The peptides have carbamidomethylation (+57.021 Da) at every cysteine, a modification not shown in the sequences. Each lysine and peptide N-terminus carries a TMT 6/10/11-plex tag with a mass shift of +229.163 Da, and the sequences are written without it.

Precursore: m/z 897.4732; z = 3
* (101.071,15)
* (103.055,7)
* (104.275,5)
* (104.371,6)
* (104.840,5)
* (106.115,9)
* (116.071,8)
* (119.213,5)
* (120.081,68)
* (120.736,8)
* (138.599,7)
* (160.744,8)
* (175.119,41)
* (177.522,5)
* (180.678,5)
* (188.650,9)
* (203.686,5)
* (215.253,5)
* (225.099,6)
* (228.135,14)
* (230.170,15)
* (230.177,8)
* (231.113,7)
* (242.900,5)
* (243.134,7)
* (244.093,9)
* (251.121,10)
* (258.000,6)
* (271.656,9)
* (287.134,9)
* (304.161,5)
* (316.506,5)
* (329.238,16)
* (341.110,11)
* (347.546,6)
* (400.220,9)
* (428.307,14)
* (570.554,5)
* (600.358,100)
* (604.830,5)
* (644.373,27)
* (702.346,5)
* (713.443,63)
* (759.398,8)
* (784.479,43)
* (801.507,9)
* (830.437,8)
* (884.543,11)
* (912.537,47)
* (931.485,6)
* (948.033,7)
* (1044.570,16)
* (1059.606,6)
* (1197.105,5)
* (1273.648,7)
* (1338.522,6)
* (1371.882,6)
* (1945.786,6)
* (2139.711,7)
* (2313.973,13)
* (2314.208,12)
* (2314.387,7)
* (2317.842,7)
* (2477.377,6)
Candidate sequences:
1) VVGDLAQFMVQNDLTADQVLER, firm
Mods: only the fixed ones
Elemental formula: C114[13C]4H193N30[15N]O38S
Theoretical neutral mass: 2689.3948 Da
Share of listed intensity explained: 67%
Observed mass: 2689.398 Da
Assignments: b4 (600.358) | imm F (120.081) | b5 (713.443) | b7 (912.537) | b6 (784.479) | y1 (175.119) | y5 (644.373) | b1 (329.238) | y9 (1044.570) | imm Q (101.071) | whole tag (230.170) | b2 (428.307) | internal VQ (228.135) | a7 (884.543) | y2-NH3 (287.134) | internal DQ (244.093) | y3-NH3 (400.220) | y7 (830.437) | y6 (759.398) | y11 (1273.648) | internal LE (243.134) | b8 (1059.606) | y8 (931.485) | y2 (304.161)

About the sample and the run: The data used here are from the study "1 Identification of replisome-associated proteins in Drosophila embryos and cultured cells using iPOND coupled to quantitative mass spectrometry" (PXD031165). Derived from Drosophila melanogaster. The digest was prepared with trypsin. Fragmented by HCD.